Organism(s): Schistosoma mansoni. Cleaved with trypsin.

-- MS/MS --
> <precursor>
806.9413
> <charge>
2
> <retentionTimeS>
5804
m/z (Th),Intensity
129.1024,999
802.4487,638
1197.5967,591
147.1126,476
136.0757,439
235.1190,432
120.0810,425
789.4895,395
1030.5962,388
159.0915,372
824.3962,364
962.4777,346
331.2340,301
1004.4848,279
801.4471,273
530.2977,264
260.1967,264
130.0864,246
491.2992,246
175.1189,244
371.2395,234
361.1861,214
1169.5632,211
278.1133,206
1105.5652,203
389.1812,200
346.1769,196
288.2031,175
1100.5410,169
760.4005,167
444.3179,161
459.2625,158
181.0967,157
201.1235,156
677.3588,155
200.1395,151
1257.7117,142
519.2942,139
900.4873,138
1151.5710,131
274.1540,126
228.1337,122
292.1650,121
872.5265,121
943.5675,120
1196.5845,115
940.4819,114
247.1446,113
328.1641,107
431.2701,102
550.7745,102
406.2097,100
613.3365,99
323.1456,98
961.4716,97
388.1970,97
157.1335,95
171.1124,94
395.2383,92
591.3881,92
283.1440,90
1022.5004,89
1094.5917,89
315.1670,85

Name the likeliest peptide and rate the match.
KYNISAM(ox)PTFIAIK
Probability: 99%
Runners-up: none

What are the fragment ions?
129.1024 y1-H2O
147.1126 y1
136.0757 imm Y
120.0810 imm F
789.4895 y7
1030.5962 y10-CH4SO
824.3962 b7
331.2340 y3
1004.4848 b9-H2O
530.2977 internal PTFIA
260.1967 y2
130.0864 y1-NH3
491.2992 a4
1169.5632 b10
1105.5652 b10-CH4SO
389.1812 b3-NH3
346.1769 internal PTF
760.4005 b7-CH4SO
444.3179 y4
459.2625 internal PTFI
677.3588 b6
1257.7117 y12-CH4SO
519.2942 b4
274.1540 b2-H2O
292.1650 b2
872.5265 y8-CH4SO
943.5675 y9-CH4SO
328.1641 internal PTF-H2O
406.2097 b3
388.1970 b3-H2O
591.3881 y5
1022.5004 b9
1094.5917 y10
315.1670 internal NIS

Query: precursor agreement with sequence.
theoretical_mz=806.9420; error=-0.9 ppm.